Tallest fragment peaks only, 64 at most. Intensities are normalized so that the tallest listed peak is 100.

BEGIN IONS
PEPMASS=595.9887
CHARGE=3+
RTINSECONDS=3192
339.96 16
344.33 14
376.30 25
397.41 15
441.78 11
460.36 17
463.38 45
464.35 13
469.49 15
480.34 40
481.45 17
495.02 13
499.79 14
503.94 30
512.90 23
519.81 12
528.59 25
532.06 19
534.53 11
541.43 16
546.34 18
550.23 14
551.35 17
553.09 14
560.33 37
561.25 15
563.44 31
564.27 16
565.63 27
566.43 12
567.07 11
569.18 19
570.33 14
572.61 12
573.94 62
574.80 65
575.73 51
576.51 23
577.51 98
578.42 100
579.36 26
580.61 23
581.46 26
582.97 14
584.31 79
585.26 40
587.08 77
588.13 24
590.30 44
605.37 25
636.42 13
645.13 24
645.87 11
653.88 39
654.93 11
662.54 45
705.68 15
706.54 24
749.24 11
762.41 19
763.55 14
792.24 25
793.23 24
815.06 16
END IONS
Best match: (+229.16)-LHPTDGSSGQNSK(+229.16)
Match probability: 99%
Elemental formula: C69[13C]8H126N20[15N]2O26
Monoisotopic mass: 1784.9423 Da
Mass error: +1.1 ppm
Protein's organism: Homo sapiens
Neutral mass: 1784.944 Da
Stretches of unproven order: L1-H2, P3-T4, G6-S7, Q10-N11
Fragment annotation: b_4++ (339.96), y_1+ (376.30), b_5++ (397.41), y_2+ (463.38), y_2+ 13C (464.35), b_7++ (469.49), b_2+ (480.34), b_2+ 13C (481.45), b_8++ (512.90), b_9++ (541.43), b_3+ or y_3+ (577.51), parent-H2O+++ (590.30), y_10++ or b_10++ (605.37), y_11++ (653.88), b_11++ (662.54), y_5+ (762.41)

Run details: Taxon: Homo sapiens. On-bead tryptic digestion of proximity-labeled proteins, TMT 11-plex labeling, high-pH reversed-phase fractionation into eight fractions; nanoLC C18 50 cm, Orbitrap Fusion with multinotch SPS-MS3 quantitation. The protease used was trypsin. Fragmentation: CID; instrument: Orbitrap Fusion. Fragments were measured at unit resolution, so match them within 0.5 m/z.